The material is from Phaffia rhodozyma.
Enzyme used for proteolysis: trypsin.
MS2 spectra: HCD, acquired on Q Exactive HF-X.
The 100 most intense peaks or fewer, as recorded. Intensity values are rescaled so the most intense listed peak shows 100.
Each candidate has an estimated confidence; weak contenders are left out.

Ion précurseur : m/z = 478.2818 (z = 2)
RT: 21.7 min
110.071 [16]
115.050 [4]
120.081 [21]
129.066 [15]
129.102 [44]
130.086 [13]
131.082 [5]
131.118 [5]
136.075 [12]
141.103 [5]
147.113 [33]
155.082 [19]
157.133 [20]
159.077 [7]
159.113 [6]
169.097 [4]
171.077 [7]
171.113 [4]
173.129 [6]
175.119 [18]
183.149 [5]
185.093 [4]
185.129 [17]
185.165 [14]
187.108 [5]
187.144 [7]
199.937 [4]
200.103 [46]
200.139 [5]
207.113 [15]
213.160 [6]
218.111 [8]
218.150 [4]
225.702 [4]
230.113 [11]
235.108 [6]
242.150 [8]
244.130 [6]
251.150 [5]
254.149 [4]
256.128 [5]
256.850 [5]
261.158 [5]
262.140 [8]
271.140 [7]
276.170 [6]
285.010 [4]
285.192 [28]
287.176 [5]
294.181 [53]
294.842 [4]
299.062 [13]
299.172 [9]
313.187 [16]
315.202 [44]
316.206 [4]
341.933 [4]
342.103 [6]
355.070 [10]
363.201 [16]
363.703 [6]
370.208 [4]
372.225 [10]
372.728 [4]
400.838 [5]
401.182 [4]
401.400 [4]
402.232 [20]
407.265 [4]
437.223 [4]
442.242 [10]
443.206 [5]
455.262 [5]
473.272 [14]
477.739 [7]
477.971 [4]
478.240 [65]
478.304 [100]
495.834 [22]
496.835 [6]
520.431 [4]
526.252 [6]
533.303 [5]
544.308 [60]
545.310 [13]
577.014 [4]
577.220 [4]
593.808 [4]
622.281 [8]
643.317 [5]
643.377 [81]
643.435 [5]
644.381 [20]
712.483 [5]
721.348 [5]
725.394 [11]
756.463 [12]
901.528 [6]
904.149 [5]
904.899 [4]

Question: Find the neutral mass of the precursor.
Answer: M = (m/z − 1.00728) × 2 = 954.549 Da.

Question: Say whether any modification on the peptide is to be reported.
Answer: The answer is no.

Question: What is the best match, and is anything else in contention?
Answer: AGAIVAASPAK
Confidence in the match: firm, 99%
Close rivals: none

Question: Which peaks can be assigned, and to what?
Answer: [(147.113, "y1"), (218.150, "y2"), (315.202, "y3"), (402.232, "y4"), (473.272, "y5"), (544.308, "y6"), (643.377, "y7"), (756.463, "y8"), (129.066, "b2"), (200.103, "b3"), (313.187, "b4"), (129.102, "y1-18"), (130.086, "y1-17"), (200.139, "y2-18"), (455.262, "y5-18"), (285.192, "a4"), (230.113, "AAS internal"), (242.150, "GAI internal"), (256.128, "ASP internal"), (316.206, "y3 isotope"), (545.310, "y6 isotope"), (644.381, "y7 isotope")]

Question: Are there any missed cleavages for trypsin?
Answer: None present.